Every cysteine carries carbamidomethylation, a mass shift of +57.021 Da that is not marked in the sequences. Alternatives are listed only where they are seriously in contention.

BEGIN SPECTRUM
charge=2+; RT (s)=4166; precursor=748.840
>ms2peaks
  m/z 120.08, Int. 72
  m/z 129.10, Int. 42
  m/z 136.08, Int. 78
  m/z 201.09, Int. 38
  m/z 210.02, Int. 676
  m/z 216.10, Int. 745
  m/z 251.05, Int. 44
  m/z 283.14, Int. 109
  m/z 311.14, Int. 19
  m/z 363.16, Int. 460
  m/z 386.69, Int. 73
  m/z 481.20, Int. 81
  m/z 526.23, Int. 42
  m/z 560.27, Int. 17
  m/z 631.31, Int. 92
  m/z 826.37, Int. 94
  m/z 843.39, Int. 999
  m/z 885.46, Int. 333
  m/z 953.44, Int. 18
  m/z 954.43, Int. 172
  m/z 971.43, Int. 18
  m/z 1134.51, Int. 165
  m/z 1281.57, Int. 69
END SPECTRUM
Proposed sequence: TNFYQPDANGQNK - 99%
PTMs: none
Formula: C64H93N19O23
Calculated monoisotopic mass: 1495.6692 Da
Cleavages seen: 6 of 12
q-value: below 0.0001
From protein: NAD-specific glutamate dehydrogenase (gdhB, Q88L55)
Position in protein: 761-773
Taxon: Pseudomonas putida
Assignments:
m/z 120.08: Imm-F
m/z 129.10: y1-H2O
m/z 136.08: Imm-Y
m/z 216.10: b2
m/z 283.14: internal-FY-CO
m/z 311.14: internal-FY
m/z 363.16: b3
m/z 526.23: b4
m/z 560.27: y5
m/z 631.31: y6
m/z 826.37: y8-NH3
m/z 843.39: y8
m/z 953.44: y9-H2O
m/z 954.43: y9-NH3
m/z 1134.51: y10
m/z 1281.57: y11

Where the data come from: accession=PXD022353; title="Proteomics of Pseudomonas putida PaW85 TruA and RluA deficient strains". Organism of origin: Pseudomonas putida KT2440. Experimental condition: strain: PaW85 (KT2440 isogenic); material: whole cells; genotype: rluA deletion; medium: M9 glucose + casamino acids; time: mid-log phase. The proteins were cleaved with trypsin. Analysis was carried out on LTQ Orbitrap XL.